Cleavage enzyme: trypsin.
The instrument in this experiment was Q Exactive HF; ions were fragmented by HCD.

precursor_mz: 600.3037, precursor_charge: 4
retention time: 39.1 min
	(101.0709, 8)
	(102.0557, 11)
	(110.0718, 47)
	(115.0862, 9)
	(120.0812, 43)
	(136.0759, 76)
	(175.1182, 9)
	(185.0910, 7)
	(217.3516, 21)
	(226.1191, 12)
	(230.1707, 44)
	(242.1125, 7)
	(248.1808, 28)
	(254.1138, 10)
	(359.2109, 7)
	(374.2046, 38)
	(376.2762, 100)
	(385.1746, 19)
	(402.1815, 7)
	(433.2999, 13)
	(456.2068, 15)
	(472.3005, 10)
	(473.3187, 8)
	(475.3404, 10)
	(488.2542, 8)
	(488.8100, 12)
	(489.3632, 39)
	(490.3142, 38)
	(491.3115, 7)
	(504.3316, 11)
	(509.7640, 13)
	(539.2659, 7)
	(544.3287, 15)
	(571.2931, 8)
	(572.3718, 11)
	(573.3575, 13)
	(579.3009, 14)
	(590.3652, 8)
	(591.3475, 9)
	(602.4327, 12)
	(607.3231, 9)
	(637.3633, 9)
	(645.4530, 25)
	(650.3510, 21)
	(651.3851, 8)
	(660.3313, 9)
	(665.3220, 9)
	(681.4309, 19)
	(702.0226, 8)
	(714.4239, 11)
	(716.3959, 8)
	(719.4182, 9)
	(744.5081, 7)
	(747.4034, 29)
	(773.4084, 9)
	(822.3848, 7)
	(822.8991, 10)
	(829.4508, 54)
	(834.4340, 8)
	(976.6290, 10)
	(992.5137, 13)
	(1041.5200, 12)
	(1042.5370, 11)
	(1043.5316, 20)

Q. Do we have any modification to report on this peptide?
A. Yes, as follows: a TMT 6/10/11-plex tag on the N-terminus, carbamidomethylation on C15 and a TMT 6/10/11-plex tag on K17.

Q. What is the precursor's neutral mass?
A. That works out to 2397.186 Da: (m/z − 1.00728) × 4.

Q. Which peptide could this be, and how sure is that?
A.
1. [TMT6plex]-EIEIDYTGTEPSSPC[Carbamidomethyl]NK[TMT6plex], probability 0.99

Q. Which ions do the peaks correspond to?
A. imm E at 102.0557, imm Y at 136.0759, intact tag at 230.1707, b1 at 359.2109, y4^2 at 374.2046, y1 at 376.2762, GTEP internal at 385.1746, b2 at 472.3005, y2 at 490.3142, y7^2 at 509.7640, y3 at 650.3510, b4 at 714.4239, y4 at 747.4034, b5 at 829.4508, y5 at 834.4340, b6 at 992.5137

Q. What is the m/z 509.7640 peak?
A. The annotation at m/z 509.7640 is y7^2, which stands for the last 7 residues (PSSPCNK), charge 2+.

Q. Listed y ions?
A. y1, y2, y3, y4, y5 and y7.

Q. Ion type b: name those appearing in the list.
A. b1, b2, b4, b5 and b6.